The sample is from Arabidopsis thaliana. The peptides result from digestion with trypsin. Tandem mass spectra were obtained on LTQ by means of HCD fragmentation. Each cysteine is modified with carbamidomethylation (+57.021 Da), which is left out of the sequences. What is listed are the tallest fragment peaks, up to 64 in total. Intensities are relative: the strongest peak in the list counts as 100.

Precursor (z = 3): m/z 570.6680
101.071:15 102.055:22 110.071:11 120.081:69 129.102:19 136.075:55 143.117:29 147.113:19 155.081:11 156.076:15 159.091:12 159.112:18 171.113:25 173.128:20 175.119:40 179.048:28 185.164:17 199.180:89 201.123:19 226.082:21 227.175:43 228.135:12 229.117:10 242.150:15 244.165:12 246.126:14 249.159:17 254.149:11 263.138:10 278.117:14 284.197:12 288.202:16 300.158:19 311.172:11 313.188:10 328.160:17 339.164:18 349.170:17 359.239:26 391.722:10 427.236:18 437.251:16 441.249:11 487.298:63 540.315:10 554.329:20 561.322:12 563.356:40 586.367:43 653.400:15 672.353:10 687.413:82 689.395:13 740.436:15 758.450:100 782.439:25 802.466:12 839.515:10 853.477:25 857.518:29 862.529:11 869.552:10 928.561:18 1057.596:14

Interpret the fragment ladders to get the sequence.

Precursor (3+) at m/z 570.6680: neutral mass 1708.982 Da.

With water plus a proton (19.018) as the starting point, the y ladder from the C-terminus reads:
y1 175.119: +156.101 = R
y2 288.202: +113.083 = L/I
y3 359.239: +71.037 = A
y4 487.298: +128.059 = Q
y5 586.367: +99.069 = V
y6 687.413: +101.046 = T
y7 758.450: +71.037 = A
y8 857.518: +99.068 = V
y9 928.561: +71.043 = A
y10 1057.596: +129.035 = E
From: last y ion; to: whole peptide (MH+); difference: 652.39 = a gap that this step does not resolve

In the b series, reading runs from the N-terminus and begins at a proton (1.007):
b2 227.175: +226.168 = tentatively L/I + L/I
b3 284.197: +57.022 = G
b? 554.329: +270.132 = a gap consistent with N + R
b? 653.400: +99.071 = V
b? 782.439: +129.039 = E
b? 853.477: +71.038 = A

Result: <226.168>G<270.132>VEAVATVQALR, incomplete where a mass is shown. Mass does not tell L from I, so L stands for either.

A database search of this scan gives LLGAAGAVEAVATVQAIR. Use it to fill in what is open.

- LL: calculated 226.168, observed 226.168
- AAGA: calculated 270.133, observed 270.132
Peptide mass: 1708.984 Da (calculated).

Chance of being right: 99%
Ions assigned: 101.071 -> imm Q; 102.055 -> imm E; 143.117 -> internal LG-CO; 171.113 -> internal LG; 173.128 -> internal TV-CO; 175.119 -> y1; 199.180 -> a2; 201.123 -> internal TV; 227.175 -> b2; 228.135 -> internal VQ; 229.117 -> internal VE; 242.150 -> internal LGA; 284.197 -> b3; 288.202 -> y2; 313.188 -> internal QAI; 359.239 -> y3; 487.298 -> y4; 554.329 -> b7; 586.367 -> y5; 653.400 -> b8; 687.413 -> y6; 740.436 -> y7-H2O; 758.450 -> y7; 782.439 -> b9; 839.515 -> y8-H2O; 853.477 -> b10; 857.518 -> y8; 928.561 -> y9; 1057.596 -> y10